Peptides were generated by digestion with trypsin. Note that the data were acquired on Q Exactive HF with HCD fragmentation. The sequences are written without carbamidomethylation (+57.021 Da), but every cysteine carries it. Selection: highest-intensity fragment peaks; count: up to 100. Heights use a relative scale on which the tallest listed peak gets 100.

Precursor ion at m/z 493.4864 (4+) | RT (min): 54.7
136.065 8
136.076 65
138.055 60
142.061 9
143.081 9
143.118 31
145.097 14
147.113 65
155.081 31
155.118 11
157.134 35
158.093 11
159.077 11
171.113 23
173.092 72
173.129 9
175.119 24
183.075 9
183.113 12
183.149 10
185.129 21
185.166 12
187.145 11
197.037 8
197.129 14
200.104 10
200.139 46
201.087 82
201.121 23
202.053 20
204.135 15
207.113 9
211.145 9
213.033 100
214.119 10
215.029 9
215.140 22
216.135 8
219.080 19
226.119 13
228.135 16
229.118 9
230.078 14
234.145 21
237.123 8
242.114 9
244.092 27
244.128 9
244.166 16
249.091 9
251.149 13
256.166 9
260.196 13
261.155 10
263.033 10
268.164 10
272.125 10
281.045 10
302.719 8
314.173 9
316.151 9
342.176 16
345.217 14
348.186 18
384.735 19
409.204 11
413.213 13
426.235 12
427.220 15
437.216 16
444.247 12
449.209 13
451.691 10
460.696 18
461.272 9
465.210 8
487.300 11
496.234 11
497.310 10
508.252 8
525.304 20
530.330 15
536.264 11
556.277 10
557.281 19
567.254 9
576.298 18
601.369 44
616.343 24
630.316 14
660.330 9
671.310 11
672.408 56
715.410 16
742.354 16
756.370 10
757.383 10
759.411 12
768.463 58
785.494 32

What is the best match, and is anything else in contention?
{"GIHGEHSDSVGGVYDISNK": 0.99}

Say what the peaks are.
136.076 is immonium Y, 143.118 is a2, 147.113 is y1, 171.113 is b2, 244.128 is y2-NH3, 261.155 is y2, 316.151 is b6^2+, 348.186 is y3, 444.247 is y4-NH3, 451.691 is b9-H2O^2+, 460.696 is b9^2+, 461.272 is y4, 567.254 is b12^2+, 576.298 is y5

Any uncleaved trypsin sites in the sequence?
No, none.